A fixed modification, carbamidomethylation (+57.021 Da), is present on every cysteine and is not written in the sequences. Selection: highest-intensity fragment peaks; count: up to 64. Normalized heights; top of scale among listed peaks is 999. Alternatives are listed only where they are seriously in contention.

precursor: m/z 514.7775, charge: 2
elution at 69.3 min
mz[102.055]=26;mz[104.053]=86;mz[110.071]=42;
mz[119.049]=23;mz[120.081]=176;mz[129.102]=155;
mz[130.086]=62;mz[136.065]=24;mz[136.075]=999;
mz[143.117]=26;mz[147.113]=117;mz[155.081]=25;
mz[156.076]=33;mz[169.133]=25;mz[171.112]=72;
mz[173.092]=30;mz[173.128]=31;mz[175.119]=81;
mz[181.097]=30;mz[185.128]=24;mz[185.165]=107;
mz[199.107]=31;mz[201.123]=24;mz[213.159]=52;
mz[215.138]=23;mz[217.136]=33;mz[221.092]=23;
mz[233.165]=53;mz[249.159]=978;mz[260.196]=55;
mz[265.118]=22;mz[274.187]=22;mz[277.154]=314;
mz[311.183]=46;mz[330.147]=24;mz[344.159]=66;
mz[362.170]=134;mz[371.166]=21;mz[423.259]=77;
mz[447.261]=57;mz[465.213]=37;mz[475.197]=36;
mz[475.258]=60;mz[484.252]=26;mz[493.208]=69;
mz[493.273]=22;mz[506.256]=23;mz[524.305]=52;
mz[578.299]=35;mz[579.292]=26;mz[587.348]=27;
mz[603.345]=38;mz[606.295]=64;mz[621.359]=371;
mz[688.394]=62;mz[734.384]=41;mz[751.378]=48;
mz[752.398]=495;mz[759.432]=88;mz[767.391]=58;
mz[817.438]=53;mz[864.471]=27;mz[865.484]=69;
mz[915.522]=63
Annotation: {"y1": 147.113, "y2": 260.196, "y3": 423.259, "y4": 524.305, "y5": 621.359, "y5²⁺": 311.183, "y6": 752.398, "y7": 865.484, "b2": 277.154, "b5": 606.295, "y1-H2O": 129.102, "y1-NH3": 130.086, "y5-H2O": 603.345, "y6-H2O": 734.384, "a2": 249.159, "a5": 578.299, "internal PT-CO": 171.112, "internal PT-H2O": 181.097, "internal PT": 199.107, "internal TY": 265.118, "internal MPT": 330.147, "internal PTY-H2O": 344.159, "internal PTY": 362.170, "internal MPTY": 493.208, "imm(M)": 104.053, "imm(Y)": 136.075}
Candidate sequences:
1. YIMPTYIK, 99%
PTMs: none | Monoisotopic mass: 1027.5412 Da | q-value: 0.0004 | Measured neutral mass: 1027.540 Da

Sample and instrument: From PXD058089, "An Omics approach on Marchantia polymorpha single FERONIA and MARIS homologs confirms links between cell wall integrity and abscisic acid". Sample species: Marchantia polymorpha. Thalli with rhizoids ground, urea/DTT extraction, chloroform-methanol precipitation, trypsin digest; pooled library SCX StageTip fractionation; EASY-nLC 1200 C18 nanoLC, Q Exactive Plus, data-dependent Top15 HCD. Sample details: run type: fraction series; material: thallus with rhizoids; pooled conditions: Tak-1, Tak-2, Mpfer-1, Mpmri-1; extract: strong cation exchange fractionation; fraction: SCX fraction 8. The protease here was trypsin. Fragmentation by HCD; spectra measured on Q Exactive Plus.